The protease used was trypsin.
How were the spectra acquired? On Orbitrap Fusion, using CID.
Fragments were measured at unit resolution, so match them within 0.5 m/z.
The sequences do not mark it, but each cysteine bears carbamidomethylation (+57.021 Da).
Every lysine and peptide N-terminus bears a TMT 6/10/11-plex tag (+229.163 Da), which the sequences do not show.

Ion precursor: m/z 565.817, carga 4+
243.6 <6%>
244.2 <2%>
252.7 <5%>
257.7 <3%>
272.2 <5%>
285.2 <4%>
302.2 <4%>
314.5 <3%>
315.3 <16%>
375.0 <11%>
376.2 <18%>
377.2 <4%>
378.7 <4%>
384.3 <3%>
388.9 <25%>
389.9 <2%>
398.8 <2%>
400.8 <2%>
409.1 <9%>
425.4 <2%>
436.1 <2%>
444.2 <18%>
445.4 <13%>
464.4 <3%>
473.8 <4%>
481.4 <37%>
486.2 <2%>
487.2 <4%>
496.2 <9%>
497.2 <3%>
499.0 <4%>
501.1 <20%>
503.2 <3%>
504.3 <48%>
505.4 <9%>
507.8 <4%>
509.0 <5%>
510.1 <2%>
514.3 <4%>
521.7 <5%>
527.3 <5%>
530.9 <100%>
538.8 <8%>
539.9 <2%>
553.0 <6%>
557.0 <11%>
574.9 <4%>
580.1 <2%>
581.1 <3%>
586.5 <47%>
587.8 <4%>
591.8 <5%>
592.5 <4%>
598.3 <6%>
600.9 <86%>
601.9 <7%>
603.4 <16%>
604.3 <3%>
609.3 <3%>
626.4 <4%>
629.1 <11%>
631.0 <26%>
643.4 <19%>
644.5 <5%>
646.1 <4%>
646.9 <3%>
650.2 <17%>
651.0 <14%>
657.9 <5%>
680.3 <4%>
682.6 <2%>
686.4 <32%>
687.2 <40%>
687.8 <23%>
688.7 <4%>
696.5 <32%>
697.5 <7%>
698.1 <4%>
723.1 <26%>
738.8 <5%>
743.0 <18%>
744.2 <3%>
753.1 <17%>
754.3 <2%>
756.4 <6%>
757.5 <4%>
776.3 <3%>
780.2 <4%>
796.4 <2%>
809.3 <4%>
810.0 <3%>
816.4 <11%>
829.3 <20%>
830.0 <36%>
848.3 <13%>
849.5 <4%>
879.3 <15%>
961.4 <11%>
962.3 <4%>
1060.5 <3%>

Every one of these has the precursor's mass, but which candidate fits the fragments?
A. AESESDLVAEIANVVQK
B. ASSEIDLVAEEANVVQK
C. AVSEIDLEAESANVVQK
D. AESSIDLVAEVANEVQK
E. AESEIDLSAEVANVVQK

A; AESESDLVAEIANVVQK.

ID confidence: firm
Fragment matches: 376.2 y1 | 377.2 y1 M+1 | 409.1 y5^2 | 444.2 y6^2 | 481.4 b7^2 | 501.1 y7^2 | 504.3 y2 | 505.4 y2 M+1 | 530.9 b8^2 | 600.9 y9^2 | 603.4 y3 | 604.3 y3 M+1 | 631.0 b10^2 | 650.2 y10^2 | 687.2 b11^2 | 723.1 b12^2 | 816.4 y5 | 829.3 b14^2 | 848.3 b6 | 849.5 b6 M+1 | 879.3 b15^2 | 961.4 b7 | 962.3 b7 M+1 | 1060.5 b8